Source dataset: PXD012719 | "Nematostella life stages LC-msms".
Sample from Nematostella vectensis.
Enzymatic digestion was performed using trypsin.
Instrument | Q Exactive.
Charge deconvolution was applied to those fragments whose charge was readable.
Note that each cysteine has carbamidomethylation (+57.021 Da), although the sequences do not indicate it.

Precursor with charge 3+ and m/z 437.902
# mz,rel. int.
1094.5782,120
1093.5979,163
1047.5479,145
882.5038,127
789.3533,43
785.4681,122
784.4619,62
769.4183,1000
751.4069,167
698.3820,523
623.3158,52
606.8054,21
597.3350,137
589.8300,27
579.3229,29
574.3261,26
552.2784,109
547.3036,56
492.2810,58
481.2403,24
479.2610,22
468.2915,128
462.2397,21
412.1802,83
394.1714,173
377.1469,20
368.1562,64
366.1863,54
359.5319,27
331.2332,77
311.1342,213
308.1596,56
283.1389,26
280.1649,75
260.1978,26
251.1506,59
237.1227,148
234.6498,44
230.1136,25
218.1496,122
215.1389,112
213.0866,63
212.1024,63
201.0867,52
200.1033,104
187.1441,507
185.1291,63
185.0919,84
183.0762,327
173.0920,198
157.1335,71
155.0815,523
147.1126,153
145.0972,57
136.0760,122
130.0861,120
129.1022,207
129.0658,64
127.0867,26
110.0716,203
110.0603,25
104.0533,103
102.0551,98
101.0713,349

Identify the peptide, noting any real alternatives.
EAQTIATEHLAK - 99%

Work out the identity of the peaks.
101.0713	imm Q
102.0551	a1
110.0716	imm H
129.1022	y1-18
130.0861	y1-17
147.1126	y1
157.1335	int IA-28
173.0920	a2
183.0762	b2-18
185.1291	int IA
187.1441	int TI-28
200.1033	int AQ
201.0867	b2
212.1024	int QT-18
215.1389	int TI
218.1496	y2
230.1136	int QT
234.6498	y4(2+)
251.1506	int HL
311.1342	b3-18
331.2332	y3
368.1562	int TEH
412.1802	b4-18
468.2915	y4
481.2403	int TEHL
492.2810	y9(2+)
547.3036	y10-18(2+)
579.3229	y5-18
597.3350	y5
698.3820	y6
751.4069	y7-18
769.4183	y7
882.5038	y8
1093.5979	y10-18
1094.5782	y10-17

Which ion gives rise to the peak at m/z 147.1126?
The signal at m/z 147.1126 corresponds to y1, namely the last residue (K), charge 1+.

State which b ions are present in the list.
b2.

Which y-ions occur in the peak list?
y1, y2, y3, y4, y5, y6, y7, y8 and y9.